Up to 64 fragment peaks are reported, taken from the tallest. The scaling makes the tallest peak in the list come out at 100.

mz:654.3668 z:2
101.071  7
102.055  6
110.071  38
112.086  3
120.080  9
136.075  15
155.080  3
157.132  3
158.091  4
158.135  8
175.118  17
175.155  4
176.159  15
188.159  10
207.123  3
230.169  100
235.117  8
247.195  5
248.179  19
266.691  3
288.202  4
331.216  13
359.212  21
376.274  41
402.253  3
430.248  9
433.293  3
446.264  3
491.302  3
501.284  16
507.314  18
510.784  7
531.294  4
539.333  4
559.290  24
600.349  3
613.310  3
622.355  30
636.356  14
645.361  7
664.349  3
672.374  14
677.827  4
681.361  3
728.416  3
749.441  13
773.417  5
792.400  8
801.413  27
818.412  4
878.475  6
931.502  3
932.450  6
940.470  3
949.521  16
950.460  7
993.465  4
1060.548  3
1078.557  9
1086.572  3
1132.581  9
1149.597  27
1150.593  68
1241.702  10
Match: [+229.1629]-EAELEMK[+229.1629], tentative, 50%; alternatively [+229.1629]-EAEELMK[+229.1629], doubtful, 25%
The peaks leave doubt about the order of one residue pair.
Observed mass: 1306.719 Da
Explained peaks for the first candidate: 102.055 Imm-E | 230.169 tag ion | 331.216 a1 | 359.212 b1 | 376.274 y1 | 402.253 a2 | 430.248 b2 | 507.314 y2 | 531.294 a3 | 559.290 b3 | 636.356 y3 | 645.361 precursor-H2O++ | 672.374 b4 | 749.441 y4 | 773.417 a5 | 801.413 b5 | 878.475 y5 | 931.502 y6-H2O | 932.450 b6 | 949.521 y6

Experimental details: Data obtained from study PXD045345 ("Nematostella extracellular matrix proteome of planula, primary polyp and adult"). The sample analysed here came from Nematostella vectensis. Conditions of this sample: material: decellularized mesoglea (extracellular matrix). Enzymatic digestion was performed using trypsin. Data acquired on Q Exactive.